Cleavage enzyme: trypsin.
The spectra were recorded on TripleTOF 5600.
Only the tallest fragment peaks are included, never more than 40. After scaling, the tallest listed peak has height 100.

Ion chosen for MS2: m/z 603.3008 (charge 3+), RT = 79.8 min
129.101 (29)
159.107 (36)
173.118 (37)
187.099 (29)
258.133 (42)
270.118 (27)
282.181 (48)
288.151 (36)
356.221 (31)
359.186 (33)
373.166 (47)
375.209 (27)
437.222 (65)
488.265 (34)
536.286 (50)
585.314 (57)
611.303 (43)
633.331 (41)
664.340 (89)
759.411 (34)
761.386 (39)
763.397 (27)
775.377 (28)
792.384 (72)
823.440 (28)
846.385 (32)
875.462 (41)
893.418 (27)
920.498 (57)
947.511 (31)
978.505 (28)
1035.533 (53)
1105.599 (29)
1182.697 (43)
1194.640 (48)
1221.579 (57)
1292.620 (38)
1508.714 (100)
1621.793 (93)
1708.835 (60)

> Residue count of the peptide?
It has 16 residues.

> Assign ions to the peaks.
{"437.22": "y(3) +FDR", "536.29": "y(4) +V", "664.34": "y(5) +Q", "792.38": "y(6) +Q", "920.50": "y(7) +K", "1035.53": "y(8) +D", "1221.58": "y(10) +GE", "611.30": "y(10)^2+", "1292.62": "y(11) +A", "1508.71": "y(13) +SE", "1621.79": "y(14) +L", "1708.84": "y(15) +S", "775.38": "y(6)-NH3", "846.39": "y(15)-NH3^2+", "282.18": "b(3)-H2O"}

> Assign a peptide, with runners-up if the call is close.
#1 VSLSEAGEDKQQVFDR | 99%

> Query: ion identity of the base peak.
The identity of the m/z 1508.714 peak is y(13): the last 13 residues (SEAGEDKQQVFDR), charge 1+.

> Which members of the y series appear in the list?
y3, y4, y5, y6, y7, y8, y10, y11, y13, y14 and y15.

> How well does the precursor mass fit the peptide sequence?
The error is +3.2 ppm, given a calculated m/z of 603.2989.

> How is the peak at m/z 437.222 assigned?
Identity of m/z 437.222: y(3) - the last 3 residues (FDR), charge 1+.